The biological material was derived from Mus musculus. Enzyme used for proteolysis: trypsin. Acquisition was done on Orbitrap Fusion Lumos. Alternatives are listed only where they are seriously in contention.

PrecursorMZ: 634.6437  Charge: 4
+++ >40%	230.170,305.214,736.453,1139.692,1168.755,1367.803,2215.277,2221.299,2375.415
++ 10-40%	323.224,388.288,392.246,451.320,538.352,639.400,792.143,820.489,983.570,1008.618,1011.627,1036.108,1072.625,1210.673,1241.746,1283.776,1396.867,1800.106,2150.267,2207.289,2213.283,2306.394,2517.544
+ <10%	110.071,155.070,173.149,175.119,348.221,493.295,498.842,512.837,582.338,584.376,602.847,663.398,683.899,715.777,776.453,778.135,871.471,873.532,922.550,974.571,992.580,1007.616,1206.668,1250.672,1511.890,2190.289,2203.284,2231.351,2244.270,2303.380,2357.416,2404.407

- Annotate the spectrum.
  {"y(1)": 451.320, "y(2)": 538.352, "y(3)": 639.400, "y(4)": 736.453, "y(5)": 1168.755, "y(6)": 1283.776, "y(7)": 1396.867, "y(8)": 1511.890, "b(1)": 392.246, "b(2)": 493.295, "b(4)++": 512.837, "b(5)": 1139.692, "b(7)": 1367.803, "b(8)": 1800.106, "internal DLDK(+304.21)": 776.453, "whole tag": 305.214}

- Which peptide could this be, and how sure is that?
    (+304.21)-STK(+304.21)VDLDK(+304.21)PTSK(+304.21): almost certain, 99%

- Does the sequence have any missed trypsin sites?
  It contains 1, located after K3.

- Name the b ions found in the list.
  b1, b2, b4, b5, b7 and b8.

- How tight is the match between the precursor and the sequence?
  Calculated m/z 634.6429 implies an error of +1.2 ppm.